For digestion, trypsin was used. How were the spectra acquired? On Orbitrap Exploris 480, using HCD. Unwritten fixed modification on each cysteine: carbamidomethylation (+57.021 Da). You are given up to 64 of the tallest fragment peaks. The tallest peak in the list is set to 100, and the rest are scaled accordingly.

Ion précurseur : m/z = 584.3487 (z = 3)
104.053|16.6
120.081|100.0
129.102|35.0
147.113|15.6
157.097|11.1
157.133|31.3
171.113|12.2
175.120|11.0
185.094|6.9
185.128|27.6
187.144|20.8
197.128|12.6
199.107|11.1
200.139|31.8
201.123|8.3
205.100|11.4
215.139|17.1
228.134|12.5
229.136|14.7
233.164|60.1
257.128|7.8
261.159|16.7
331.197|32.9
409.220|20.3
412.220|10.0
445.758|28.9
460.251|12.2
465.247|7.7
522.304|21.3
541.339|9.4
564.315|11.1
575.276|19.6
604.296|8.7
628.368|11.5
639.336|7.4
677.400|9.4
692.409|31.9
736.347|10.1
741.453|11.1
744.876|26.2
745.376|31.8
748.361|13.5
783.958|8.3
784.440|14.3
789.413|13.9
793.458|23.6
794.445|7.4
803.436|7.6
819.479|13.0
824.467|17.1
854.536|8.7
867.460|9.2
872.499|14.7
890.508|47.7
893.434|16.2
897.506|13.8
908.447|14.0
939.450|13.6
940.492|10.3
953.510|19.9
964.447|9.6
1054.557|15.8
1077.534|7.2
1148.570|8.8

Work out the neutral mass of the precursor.
In daltons, 1750.024, from (m/z − 1.00728) × 3.

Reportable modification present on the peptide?
No.

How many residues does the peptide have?
Residue count: 16.

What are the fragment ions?
y1 (147.113); y3 (331.197); y5 (541.339); y6 (628.368); y7 (741.453); y8 (854.536); y14^2 (783.958); y15^2 (819.479); b2 (185.128); b8 (897.506); y1-H2O (129.102); y3-H2O^2 (157.097); a2 (157.133)

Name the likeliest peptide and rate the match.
{"IADELNKIILSPIPSK": "99%"}
Further peaks fit a co-eluting peptide: LAMENTTTPTGLIFSR/3 at m/z 584.64, with y1 (175.120); y3 (409.220); y4 (522.304); y6 (692.409); y7 (793.458); y8 (890.508)